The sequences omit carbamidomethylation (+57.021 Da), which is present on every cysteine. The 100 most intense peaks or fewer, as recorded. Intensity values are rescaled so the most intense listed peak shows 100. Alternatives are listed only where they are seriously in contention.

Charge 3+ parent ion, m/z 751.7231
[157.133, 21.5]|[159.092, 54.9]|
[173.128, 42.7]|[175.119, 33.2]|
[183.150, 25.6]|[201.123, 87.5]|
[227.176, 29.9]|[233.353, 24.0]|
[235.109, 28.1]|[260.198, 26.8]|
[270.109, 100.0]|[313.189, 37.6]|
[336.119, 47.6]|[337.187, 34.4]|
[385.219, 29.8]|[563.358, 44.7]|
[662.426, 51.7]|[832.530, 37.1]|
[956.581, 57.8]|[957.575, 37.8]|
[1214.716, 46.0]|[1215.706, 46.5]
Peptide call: YGDFGTAAQQPDGLAVVGVFLK, very likely
Calculated mass: 2252.1477 Da; Mass error: -0.1 ppm; Matched intensity: 37%; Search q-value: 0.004; Protein: Carbonic anhydrase 2 (CA2, P00921); Order taken from the database: Y1-D3, F4-Q10, P11-L14, A15-V16, G18-F20, L21-K22
Annotation: 270.11 = internal-PDG, 662.43 = y6+, 336.12 = b3+, 1214.72 = y12+, 563.36 = y5+, 832.53 = y8+, 260.20 = y2+

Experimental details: The sample under study is from Mus musculus. Experimental condition: strain: GAN-KP gastric cancer cells; material: extracellular vesicles from conditioned medium. Digestion: trypsin. Measurements were performed with Q Exactive as the instrument.